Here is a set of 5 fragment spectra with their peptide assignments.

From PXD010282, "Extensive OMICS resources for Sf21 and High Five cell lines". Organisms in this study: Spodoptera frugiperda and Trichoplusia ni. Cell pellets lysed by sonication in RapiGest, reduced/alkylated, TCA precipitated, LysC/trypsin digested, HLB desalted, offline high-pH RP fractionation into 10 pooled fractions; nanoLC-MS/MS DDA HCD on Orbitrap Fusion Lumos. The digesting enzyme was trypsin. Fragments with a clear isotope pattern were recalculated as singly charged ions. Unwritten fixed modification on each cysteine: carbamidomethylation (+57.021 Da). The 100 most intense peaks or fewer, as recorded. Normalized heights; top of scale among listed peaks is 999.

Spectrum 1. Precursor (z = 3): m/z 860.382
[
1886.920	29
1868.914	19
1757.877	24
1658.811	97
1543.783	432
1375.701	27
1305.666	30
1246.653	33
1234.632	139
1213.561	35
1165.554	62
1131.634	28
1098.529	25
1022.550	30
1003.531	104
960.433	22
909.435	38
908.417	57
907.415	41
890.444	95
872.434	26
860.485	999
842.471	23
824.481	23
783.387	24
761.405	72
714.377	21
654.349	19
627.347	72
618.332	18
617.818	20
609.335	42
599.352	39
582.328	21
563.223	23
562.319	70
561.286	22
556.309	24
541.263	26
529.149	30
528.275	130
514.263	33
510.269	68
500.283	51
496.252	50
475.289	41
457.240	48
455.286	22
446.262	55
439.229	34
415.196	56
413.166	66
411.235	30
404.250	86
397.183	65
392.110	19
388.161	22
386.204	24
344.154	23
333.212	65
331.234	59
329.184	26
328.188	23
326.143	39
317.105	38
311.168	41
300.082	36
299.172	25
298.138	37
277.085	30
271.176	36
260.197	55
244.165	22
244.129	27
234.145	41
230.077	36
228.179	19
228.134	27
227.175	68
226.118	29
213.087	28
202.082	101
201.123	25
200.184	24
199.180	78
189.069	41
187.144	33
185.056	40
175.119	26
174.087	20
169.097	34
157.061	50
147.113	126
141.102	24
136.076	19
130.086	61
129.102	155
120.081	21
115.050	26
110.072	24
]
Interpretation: SNDNDM[Oxidation]EVDPAEDKLESLDDALK
Estimated probability: 90%
Could also be: SNDNDM[Oxidation]EVDPADEKLESLDDALK, 10%
Calculated mass: 2578.1228 Da
Residues whose order the peaks leave open: S1-N2, N4-M6, P10-A11, S17-L18
Assignments (top candidate): y1-18 = 129.102 | y1-17 = 130.086 | y1 = 147.113 | a2 = 174.087 | b2-17 = 185.056 | b2 = 202.082 | y2 = 260.197 | internal PAE = 298.138 | b3-17 = 300.082 | b3 = 317.105 | y3 = 331.234 | internal DM[Oxidation]E = 392.110 | internal DPAE = 413.166 | y4 = 446.262 | b5-17 = 529.149 | internal PAEDK = 541.263 | y5 = 561.286 | internal PAEDKL = 654.349 | y7 = 761.405 | y8-18 = 872.434 | y8 = 890.444 | y9 = 1003.531 | y10 = 1131.634 | y11 = 1246.653 | y12 = 1375.701 | y14 = 1543.783 | y15 = 1658.811 | y16 = 1757.877 | y17-18 = 1868.914 | y17 = 1886.920

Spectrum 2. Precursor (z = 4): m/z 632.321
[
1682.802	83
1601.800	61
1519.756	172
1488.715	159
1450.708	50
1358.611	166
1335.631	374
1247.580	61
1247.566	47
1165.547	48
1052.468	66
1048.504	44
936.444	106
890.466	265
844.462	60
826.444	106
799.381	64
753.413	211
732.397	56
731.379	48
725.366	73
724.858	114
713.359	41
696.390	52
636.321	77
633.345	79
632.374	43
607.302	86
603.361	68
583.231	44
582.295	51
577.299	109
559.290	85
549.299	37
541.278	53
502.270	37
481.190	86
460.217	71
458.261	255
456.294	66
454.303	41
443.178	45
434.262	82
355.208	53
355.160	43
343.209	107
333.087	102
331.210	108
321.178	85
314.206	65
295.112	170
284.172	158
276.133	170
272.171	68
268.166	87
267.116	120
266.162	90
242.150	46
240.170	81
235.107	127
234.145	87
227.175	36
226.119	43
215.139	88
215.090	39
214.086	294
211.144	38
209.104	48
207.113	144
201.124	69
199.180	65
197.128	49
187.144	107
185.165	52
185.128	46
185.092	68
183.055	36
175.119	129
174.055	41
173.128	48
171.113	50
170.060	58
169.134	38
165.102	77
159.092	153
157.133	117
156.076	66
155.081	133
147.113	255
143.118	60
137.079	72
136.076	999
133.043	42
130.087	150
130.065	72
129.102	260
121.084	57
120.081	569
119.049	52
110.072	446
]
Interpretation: FQTTVPGIYAIGDCIHGPMLAHK
Estimated probability: 99%
Calculated mass: 2525.2559 Da
Residues whose order the peaks leave open: F1-Q2, T3-V5, P6-G7, G12-D13, P18-L20
Assignments: Imm-H = 110.072 | Imm-F = 120.081 | Imm-F iso1 = 121.084 | y1-18 = 129.102 | y1-17 = 130.087 | Imm-C(cam) = 133.043 | Imm-Y = 136.076 | Imm-Y iso1 = 137.079 | internal GI-28 = 143.118 | y1 = 147.113 | internal PG = 155.081 | internal AI-28 = 157.133 | internal VP-28 = 169.134 | internal GI = 171.113 | internal TV-28 = 173.128 | internal AI = 185.128 | internal VP = 197.128 | internal TV = 201.124 | internal YA-28 = 207.113 | internal AH = 209.104 | internal YA = 235.107 | internal AIG = 242.150 | y2-18 = 266.162 | internal PGI = 268.166 | b2 = 276.133 | y2 = 284.172 | internal GDC = 333.087 | y3 = 355.208 | b4-18 = 460.217 | y9^2 = 502.270 | b5-18 = 559.290 | b5 = 577.299 | y10^2 = 582.295 | y6 = 696.390 | b7-18 = 713.359 | y13^2 = 724.858 | y13^2 iso1 = 725.366 | b7 = 731.379 | y7 = 753.413 | b8-18 = 826.444 | b8 = 844.462 | y8 = 890.466 | y12 = 1335.631 | y14 = 1519.756 | y15 = 1682.802

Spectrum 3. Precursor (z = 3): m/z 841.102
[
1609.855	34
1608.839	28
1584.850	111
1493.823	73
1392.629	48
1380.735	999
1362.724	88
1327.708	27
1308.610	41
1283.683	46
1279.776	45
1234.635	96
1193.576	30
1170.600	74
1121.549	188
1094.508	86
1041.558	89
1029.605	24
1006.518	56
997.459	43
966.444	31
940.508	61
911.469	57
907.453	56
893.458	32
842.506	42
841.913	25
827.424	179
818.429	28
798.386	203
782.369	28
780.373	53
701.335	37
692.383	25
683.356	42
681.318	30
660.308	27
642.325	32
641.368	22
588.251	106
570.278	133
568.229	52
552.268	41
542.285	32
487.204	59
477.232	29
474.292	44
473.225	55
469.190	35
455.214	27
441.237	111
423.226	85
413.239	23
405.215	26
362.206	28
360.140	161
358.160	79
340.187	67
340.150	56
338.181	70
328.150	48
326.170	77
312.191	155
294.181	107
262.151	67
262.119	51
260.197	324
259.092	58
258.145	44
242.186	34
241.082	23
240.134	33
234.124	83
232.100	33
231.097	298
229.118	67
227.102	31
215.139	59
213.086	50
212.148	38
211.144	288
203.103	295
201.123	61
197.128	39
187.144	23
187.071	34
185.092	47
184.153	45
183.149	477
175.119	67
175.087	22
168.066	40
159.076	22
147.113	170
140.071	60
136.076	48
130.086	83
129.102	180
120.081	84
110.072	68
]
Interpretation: TEPLTEEIDIPLETLHTDVDLK
Estimated probability: 99%
Calculated mass: 2520.2847 Da
Residues whose order the peaks leave open: T1-E2, E6-I8, H16-D18, V19-D20
Assignments: Imm-H = 110.072 | y1-18 = 129.102 | y1-17 = 130.086 | y1 = 147.113 | internal PL-28 = 183.149 | internal PL-28 iso1 = 184.153 | internal LT-28 = 187.144 | internal LT-18 = 197.128 | internal ID-28 = 201.123 | a2 = 203.103 | internal PL = 211.144 | internal PL iso1 = 212.148 | b2-18 = 213.086 | internal LT = 215.139 | internal EP = 227.102 | internal ID = 229.118 | b2 = 231.097 | b2 iso1 = 232.100 | internal EE-18 = 241.082 | y2-18 = 242.186 | internal EE = 259.092 | y2 = 260.197 | internal PLT-18 = 294.181 | internal PLT = 312.191 | internal DIP = 326.170 | b3 = 328.150 | internal EID-18 = 340.150 | internal EPL = 340.187 | internal EID = 358.160 | internal TEE = 360.140 | y7-18^2 = 405.215 | a4 = 413.239 | b4-18 = 423.226 | b4 = 441.237 | internal LTEE = 473.225 | y4 = 474.292 | internal EEID = 487.204 | b5 = 542.285 | internal PLTEE = 570.278 | internal PLTEEI = 683.356 | y7 = 827.424 | y8 = 940.508 | y9 = 1041.558 | y10 = 1170.600 | y11 = 1283.683 | y12-18 = 1362.724 | y12 = 1380.735 | y13 = 1493.823 | y14 = 1608.839 | y14 iso1 = 1609.855

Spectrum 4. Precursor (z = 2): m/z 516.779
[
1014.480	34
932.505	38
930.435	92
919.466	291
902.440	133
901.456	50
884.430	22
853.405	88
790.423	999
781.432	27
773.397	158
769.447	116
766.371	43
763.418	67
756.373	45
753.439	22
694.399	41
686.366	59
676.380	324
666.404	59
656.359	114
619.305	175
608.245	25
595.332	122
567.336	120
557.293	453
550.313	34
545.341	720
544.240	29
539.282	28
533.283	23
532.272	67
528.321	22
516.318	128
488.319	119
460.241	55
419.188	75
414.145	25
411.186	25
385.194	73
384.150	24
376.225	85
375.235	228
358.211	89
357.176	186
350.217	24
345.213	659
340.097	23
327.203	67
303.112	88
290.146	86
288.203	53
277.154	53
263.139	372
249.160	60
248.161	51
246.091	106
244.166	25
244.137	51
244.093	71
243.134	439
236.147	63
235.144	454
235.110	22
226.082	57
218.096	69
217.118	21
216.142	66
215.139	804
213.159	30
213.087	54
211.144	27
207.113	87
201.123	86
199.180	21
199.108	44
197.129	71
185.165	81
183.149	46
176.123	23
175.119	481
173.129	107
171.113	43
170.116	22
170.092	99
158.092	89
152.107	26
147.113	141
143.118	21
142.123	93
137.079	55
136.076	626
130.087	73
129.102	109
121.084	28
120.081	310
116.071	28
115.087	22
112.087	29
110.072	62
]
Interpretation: LENMGISIR
Estimated probability: 99%
Calculated mass: 1031.5434 Da
Residues whose order the peaks leave open: none
Assignments: Imm-R-17 = 112.087 | internal GI-28 = 143.118 | y1-17 = 158.092 | internal GI = 171.113 | internal IS-28 = 173.129 | y1 = 175.119 | y1 iso1 = 176.123 | internal IS = 201.123 | a2 = 215.139 | a2 iso1 = 216.142 | internal NM-28 = 218.096 | internal EN-18 = 226.082 | b2 = 243.134 | internal EN = 244.093 | b2 iso1 = 244.137 | internal NM = 246.091 | y2 = 288.203 | internal NMG = 303.112 | b3 = 357.176 | y3-17 = 358.211 | y3 = 375.235 | y8^2 = 460.241 | y4 = 488.319 | y5 = 545.341 | y6 = 676.380 | y7-17 = 773.397 | y7 = 790.423 | y8-18 = 901.456 | y8-17 = 902.440 | y8 = 919.466

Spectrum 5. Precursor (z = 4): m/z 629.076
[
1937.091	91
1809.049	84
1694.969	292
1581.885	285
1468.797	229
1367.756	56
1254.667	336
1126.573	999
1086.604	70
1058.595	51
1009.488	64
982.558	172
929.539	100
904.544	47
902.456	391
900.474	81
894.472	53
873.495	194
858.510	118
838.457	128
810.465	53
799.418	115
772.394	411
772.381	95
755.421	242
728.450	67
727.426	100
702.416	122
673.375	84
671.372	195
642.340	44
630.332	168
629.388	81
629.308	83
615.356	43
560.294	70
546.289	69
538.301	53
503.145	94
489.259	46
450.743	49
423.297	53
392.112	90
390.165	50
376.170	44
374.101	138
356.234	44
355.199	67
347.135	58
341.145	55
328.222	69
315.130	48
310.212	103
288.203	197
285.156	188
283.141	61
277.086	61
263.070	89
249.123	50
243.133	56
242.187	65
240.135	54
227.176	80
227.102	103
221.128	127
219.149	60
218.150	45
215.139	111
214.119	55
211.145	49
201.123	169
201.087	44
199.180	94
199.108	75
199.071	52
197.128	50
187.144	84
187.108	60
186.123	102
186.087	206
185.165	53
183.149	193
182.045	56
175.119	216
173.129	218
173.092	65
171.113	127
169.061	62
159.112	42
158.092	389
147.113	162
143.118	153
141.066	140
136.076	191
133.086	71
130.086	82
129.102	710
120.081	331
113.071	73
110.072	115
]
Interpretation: NAEDM[Oxidation]ELLLTIKPEKPEEEIR
Estimated probability: 99%
Calculated mass: 2512.2731 Da
Residues whose order the peaks leave open: N1-A2, D4-M5, E6-L7, P13-E14, P16-E17
Assignments: a2 = 158.092 | b2-17 = 169.061 | y1 = 175.119 | b2 = 186.087 | y2 = 288.203 | internal LLT-18 = 310.212 | b3 = 315.130 | internal LLT = 328.222 | internal KPE = 355.199 | internal EDM[Oxidation]-18 = 374.101 | internal EDM[Oxidation] = 392.112 | y7^2 = 450.743 | y4 = 546.289 | y6 = 772.381 | y7 = 900.474 | y9 = 1126.573 | y10 = 1254.667 | y11 = 1367.756 | y12 = 1468.797 | y13 = 1581.885 | y14 = 1694.969 | y16 = 1937.091